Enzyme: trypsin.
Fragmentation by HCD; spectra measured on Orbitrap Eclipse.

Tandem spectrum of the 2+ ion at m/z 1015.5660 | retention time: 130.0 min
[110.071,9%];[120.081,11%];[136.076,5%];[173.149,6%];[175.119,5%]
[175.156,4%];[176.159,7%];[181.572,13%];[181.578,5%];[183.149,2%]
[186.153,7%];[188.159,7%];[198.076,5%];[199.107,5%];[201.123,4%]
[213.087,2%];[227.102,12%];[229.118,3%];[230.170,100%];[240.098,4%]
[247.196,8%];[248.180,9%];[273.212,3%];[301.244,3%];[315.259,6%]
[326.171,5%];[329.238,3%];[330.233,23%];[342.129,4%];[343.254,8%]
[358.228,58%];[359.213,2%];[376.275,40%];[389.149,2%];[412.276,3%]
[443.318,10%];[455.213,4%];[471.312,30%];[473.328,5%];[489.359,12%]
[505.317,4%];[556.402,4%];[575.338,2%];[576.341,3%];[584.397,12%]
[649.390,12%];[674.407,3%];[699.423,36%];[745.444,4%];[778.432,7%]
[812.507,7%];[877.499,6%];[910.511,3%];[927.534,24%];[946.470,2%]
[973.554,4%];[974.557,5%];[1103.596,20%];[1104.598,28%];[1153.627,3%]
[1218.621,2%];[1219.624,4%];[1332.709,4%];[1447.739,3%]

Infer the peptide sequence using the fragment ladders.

Charge 2+ and m/z 1015.5660 put the neutral mass of the precursor at 2029.117 Da.

Beginning at water plus a proton (19.018), read the y ions from the C-terminus:
y1 376.275: +357.257 = K(+229.16)
y2 489.359: +113.084 = L/I
y3 649.390: +160.031 = C(+57.02)
y4 778.432: +129.042 = E
y5 877.499: +99.067 = V
y7 1103.596: +226.097 = a mass that would fit E + P
y8 1218.621: +115.025 = D
Gap between the last y ion and the whole peptide (MH+): 811.50 = an unassigned stretch

b series (read from the N-terminus; start 1.007, a proton):
b1 358.228: +357.221 = Q with the terminal +229.16
b2 471.312: +113.084 = L/I
b3 584.397: +113.085 = L/I
b4 699.423: +115.026 = D
b5 812.507: +113.084 = L/I
b6 927.534: +115.027 = D
b8 1153.627: +226.093 = a mass that would fit E + P

From these steps alone: (tmt)-QLLDLD(226.093 Da)VEC(cam)LK(tmt). Each L may be isoleucine.

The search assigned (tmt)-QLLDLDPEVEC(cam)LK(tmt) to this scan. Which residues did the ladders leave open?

- PE: calculated 226.095, observed 226.093
Its calculated mass is 2029.117 Da, and the precursor gives 2029.117.

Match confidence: very strong, 99%
Marked peaks: 199.107 int PE-CO, 201.123 int LD-CO, 213.087 int DP, 227.102 int PE, 229.118 int LD, 230.170 tag ion, 326.171 int LDP, 330.233 a1, 342.129 int DPE, 358.228 b1, 376.275 y1, 389.149 int VEC(cam), 443.318 a2, 455.213 int LDPE, 471.312 b2, 489.359 y2, 556.402 a3, 584.397 b3, 649.390 y3, 699.423 b4, 778.432 y4, 812.507 b5, 877.499 y5, 910.511 b6-NH3, 927.534 b6, 1103.596 y7, 1153.627 b8, 1218.621 y8